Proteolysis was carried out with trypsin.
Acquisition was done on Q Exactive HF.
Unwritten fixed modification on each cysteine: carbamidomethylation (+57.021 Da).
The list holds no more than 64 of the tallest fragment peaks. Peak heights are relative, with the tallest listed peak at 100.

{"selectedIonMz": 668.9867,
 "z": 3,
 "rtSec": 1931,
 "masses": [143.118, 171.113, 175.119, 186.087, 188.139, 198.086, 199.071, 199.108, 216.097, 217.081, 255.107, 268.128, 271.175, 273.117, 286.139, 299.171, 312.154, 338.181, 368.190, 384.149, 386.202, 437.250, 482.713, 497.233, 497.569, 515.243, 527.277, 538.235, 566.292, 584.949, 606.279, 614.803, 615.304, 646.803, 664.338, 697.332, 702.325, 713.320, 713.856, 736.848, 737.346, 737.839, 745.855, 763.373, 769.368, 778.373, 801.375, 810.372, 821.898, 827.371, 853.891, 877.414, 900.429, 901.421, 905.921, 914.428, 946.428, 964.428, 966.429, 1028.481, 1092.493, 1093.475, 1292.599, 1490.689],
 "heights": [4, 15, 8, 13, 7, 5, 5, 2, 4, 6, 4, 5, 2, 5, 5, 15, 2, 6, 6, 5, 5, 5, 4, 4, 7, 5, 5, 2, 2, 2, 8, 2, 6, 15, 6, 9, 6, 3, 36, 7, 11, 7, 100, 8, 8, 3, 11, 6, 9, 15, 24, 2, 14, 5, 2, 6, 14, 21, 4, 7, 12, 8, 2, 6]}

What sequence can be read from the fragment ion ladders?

From precursor m/z 668.9867 and charge 3+, the neutral mass comes to 2003.938 Da.

Here is the y series, read from the C-terminus and starting from water plus a proton (19.018):
y1 175.119: +156.101 = R
y2 338.181: +163.062 = Y
y3 437.250: +99.069 = V
y4 566.292: +129.042 = E
y5 713.320: +147.028 = M(+15.99)
y6 827.371: +114.051 = N
y7 964.428: +137.057 = H
y8 1092.493: +128.065 = Q
Difference between MH+ and the last y ion: 912.45 = a stretch of undetermined residues

Start at 1.007 (a proton) and follow the b series from the N-terminus:
b2 171.113: +170.106 = a gap that could be A + V, or G + L/I
b3 299.171: +128.058 = Q
b4 386.202: +87.031 = S
b5 515.243: +129.041 = E

Joining the ladders at b 515.243 and y 1092.493: 398.22 = a stretch of undetermined residues

Combined: (170.106 Da)QSE(398.22 Da)QHNM[Oxidation]EVYR. These steps give only the mass of each gap.

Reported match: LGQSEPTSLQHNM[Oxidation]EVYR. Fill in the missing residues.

170.106: LG, 170.106 by calculation
398.22: PTSL, 398.217 by calculation
Calculated mass 2003.937 Da; observed 2003.938 Da.

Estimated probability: 0.99
Fragment assignments: {"y12^2+": 745.855, "y12-64^2+": 713.856, "y14^2+": 853.891, "y7": 964.428, "b2": 171.113, "b12^2+": 646.803, "y6": 827.371, "b3": 299.171, "y7-64": 900.429, "y16^2+": 946.428, "int(GQ)": 186.087, "y8": 1092.493, "y13-18^2+": 801.375, "y12-17^2+": 737.346, "y14-64^2+": 821.898, "y11^2+": 697.332, "y6-64": 763.373, "y1": 175.119, "y8-64": 1028.481, "y12-18^2+": 736.848, "y13^2+": 810.372, "int(PTSLQH)": 664.338, "y2": 338.181, "int(SE)": 217.081, "y16-64^2+": 914.428, "b4-18": 368.190, "y12": 1490.689, "int(SE-18)": 199.071, "int(PTS-18)": 268.128, "int(PTS)": 286.139, "int(QS-18)": 198.086, "int(PTSLQ)": 527.277, "int(GQS)": 273.117, "b4": 386.202, "b5": 515.243, "y3": 437.250, "b5-18": 497.233, "int(QS)": 216.097, "int(GQS-18)": 255.107, "y7^2+": 482.713, "a2": 143.118, "y5": 713.320, "y13-64^2+": 778.373, "int(PT)": 199.108, "y4": 566.292, "a3": 271.175, "y8-17^2+": 538.235, "b12": 1292.599}